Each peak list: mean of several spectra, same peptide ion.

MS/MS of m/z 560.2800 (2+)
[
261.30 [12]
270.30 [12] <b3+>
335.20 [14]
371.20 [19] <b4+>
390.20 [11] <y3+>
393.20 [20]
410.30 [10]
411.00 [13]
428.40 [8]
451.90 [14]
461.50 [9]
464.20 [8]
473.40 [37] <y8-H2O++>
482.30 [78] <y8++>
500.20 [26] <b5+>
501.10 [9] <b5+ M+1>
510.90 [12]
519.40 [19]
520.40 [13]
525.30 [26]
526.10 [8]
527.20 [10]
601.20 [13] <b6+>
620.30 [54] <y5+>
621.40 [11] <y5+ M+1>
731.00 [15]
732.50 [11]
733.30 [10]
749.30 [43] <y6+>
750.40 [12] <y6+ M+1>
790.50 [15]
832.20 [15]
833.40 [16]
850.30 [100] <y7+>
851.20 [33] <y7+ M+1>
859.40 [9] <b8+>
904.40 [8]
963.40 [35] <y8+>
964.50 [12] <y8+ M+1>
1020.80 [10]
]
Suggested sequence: GVITETEENK (high)
Theoretical neutral mass: 1118.5455 Da; Cleavages seen: 7 of 9; Source protein: Alpha-mannosidase (ams1, Q9UT61); Taxon: Schizosaccharomyces pombe; Residues whose order the peaks leave open: G1-V2, N9-K10

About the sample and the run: Biological source: Schizosaccharomyces pombe. Fragmentation technique: CID. Fragment m/z values are accurate only to about 0.5.